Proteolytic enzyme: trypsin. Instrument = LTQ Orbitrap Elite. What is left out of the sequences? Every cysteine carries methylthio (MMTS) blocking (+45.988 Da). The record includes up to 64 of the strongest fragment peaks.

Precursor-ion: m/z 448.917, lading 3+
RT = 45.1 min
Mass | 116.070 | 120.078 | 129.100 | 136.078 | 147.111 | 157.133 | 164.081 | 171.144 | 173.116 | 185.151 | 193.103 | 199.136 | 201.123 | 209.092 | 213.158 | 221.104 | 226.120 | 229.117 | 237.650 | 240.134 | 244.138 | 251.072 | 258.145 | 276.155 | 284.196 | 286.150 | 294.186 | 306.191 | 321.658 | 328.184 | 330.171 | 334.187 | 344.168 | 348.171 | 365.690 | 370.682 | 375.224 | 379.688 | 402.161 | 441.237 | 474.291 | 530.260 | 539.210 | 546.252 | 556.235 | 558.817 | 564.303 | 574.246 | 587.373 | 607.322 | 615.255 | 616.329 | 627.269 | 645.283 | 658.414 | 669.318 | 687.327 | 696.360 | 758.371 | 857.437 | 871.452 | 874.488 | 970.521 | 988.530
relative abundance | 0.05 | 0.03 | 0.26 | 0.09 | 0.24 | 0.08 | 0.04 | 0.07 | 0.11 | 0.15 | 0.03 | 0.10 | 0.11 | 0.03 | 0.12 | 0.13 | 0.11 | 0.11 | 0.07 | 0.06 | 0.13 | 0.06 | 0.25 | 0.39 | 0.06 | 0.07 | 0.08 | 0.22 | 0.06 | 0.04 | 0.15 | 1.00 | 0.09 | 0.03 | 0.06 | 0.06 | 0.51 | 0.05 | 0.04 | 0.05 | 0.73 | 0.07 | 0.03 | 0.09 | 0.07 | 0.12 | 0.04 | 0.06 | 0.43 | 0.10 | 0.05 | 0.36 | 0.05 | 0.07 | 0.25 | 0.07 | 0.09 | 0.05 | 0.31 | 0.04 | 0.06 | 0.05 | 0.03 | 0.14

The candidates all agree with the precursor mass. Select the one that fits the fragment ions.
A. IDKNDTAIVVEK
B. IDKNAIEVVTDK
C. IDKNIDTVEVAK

Select A (IDKNDTAIVVEK). Matches (b and y ions) = 18 for A, 6 for B and 7 for C.

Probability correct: 99%
Identified fragments:
147.111	y1
276.155	y2
375.224	y3
474.291	y4
237.650	y4^2
587.373	y5
658.414	y6
874.488	y8
988.530	y9
558.817	y10^2
616.329	y11^2
229.117	b2
687.327	b6
344.168	b6^2
758.371	b7
379.688	b7^2
871.452	b8
970.521	b9
258.145	y2-H2O
607.322	y11-H2O^2
669.318	b6-H2O
370.682	b7-H2O^2
201.123	a2
213.158	internal-IV
284.196	internal-AIV
328.184	internal-VVE
402.161	internal-NDTA